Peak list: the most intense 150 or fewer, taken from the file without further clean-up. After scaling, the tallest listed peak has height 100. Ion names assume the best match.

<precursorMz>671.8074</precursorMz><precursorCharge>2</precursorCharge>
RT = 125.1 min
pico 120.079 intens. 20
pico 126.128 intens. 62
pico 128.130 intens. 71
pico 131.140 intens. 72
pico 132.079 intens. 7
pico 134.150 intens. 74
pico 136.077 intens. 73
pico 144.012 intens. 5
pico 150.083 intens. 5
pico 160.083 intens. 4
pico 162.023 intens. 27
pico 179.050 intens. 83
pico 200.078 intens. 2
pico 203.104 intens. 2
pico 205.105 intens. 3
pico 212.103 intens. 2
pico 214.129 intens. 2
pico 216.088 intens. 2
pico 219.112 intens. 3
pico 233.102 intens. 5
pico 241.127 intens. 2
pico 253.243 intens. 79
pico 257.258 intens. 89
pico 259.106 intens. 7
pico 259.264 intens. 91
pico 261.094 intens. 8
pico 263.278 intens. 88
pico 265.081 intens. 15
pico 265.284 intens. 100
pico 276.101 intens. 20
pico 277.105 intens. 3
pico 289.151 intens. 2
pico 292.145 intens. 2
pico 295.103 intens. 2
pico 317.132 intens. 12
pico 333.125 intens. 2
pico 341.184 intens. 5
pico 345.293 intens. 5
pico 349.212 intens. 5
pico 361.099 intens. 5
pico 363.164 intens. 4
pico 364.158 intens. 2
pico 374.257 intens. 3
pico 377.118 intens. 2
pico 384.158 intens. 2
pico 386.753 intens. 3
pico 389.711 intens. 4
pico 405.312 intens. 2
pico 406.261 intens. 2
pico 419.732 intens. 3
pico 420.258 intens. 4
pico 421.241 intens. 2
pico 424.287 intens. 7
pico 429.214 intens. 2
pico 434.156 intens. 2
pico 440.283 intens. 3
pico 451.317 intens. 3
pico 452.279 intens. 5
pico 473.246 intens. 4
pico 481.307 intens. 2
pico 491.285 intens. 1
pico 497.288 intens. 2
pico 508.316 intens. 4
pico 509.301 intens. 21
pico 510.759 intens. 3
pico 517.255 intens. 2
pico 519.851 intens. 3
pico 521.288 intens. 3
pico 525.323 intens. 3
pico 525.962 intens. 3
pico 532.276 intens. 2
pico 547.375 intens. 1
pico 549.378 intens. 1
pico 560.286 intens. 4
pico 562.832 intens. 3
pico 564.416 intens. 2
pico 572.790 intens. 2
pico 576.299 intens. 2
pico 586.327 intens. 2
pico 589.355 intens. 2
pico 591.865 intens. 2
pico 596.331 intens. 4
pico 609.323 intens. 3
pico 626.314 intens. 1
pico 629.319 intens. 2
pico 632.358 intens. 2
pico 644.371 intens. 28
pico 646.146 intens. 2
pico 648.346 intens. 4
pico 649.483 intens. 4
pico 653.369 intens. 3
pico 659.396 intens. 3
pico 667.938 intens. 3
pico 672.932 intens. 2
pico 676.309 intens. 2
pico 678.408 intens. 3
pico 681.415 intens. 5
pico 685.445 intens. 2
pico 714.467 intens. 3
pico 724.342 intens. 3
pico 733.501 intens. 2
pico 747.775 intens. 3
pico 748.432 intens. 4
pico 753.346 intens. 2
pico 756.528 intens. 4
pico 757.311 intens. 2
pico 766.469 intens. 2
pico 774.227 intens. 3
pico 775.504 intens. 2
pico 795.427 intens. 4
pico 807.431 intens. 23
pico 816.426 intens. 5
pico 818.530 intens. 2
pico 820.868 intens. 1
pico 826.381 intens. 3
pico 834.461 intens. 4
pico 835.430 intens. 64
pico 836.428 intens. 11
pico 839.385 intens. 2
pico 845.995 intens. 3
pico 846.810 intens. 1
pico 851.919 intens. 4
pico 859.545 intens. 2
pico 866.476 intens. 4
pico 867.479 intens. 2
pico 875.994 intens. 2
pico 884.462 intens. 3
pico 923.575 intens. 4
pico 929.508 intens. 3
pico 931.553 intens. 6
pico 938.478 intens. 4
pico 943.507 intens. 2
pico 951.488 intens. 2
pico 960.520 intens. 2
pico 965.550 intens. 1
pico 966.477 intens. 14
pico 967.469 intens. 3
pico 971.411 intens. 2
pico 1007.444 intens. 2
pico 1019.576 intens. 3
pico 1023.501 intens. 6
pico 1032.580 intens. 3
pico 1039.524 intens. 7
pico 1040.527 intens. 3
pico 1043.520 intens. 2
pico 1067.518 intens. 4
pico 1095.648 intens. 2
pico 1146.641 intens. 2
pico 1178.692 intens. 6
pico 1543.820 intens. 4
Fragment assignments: 120.079 F immonium, 126.128 tag reporter, 128.130 tag reporter, 131.140 tag reporter, 134.150 tag reporter, 136.077 Y immonium, 179.050 y1, 276.101 y2, 277.105 y2 M+1, 384.158 int(GYY), 424.287 a1, 452.279 b1, 481.307 a2, 491.285 b2-H2O, 509.301 b2, 644.371 a3, 807.431 a4, 835.430 b4, 836.428 b4 M+1, 938.478 a5, 966.477 b5, 1039.524 a6, 1040.527 a6 M+1, 1067.518 b6
Likeliest peptide: (tmtpro)-FGYYMTPC(cam)
Reliability: near certain, 98%
Molecular formula: C56[13C]7H88N10[15N]2O16S2
Mass error: -4.1 ppm
Explained intensity: 44%
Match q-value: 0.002
Observed mass: 1341.600 Da

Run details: The origin of the sample is Cricetulus griseus. Sample details: run type: fraction series; strain: CHO-K1 GS; material: cells; extract: tryptic peptides, high pH reversed-phase fraction; fraction: fraction 3. The digestion used trypsin. Acquired on timsTOF Pro.